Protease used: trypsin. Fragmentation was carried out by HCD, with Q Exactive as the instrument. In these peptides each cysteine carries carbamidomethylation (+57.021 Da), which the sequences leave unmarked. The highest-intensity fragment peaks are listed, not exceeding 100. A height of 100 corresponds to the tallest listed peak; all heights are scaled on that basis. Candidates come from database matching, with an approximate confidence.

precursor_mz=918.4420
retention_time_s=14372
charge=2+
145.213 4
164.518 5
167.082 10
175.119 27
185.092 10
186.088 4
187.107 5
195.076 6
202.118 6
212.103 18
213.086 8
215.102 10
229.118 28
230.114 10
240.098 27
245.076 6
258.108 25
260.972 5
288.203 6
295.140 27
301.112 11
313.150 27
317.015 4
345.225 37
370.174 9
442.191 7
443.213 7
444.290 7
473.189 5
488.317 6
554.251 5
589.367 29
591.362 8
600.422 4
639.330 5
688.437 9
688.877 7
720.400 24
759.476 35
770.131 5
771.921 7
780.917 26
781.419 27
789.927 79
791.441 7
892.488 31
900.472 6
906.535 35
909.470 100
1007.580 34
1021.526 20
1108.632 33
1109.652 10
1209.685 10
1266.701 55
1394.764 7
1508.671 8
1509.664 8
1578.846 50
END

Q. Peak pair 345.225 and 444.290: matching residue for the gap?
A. It works out to 99.065, which fits valine (V) (residue mass 99.068).

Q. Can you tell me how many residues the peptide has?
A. It has 16 residues.

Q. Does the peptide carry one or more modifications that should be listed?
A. None.

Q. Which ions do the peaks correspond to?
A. 175.119: y1 | 288.203: y2 | 345.225: y3 | 444.290: y4 | 591.362: y5 | 720.400: y6 | 791.441: y7 | 892.488: y8 | 1021.526: y9 | 1508.671: y13 | 229.118: b2 | 443.213: b4 | 554.251: b5-H2O | 1509.664: y13 M+1

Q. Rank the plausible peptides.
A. IDVDENEETAEFVGIR (0.90)

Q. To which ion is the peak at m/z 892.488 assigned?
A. You are looking at y8 at m/z 892.488, which corresponds to the last 8 residues (TAEFVGIR), charge 1+.

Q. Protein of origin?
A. Thioredoxin (TRIADDRAFT_64378, B3SC05, Trichoplax adhaerens), residues 59 to 74.

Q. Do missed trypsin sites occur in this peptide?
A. None present.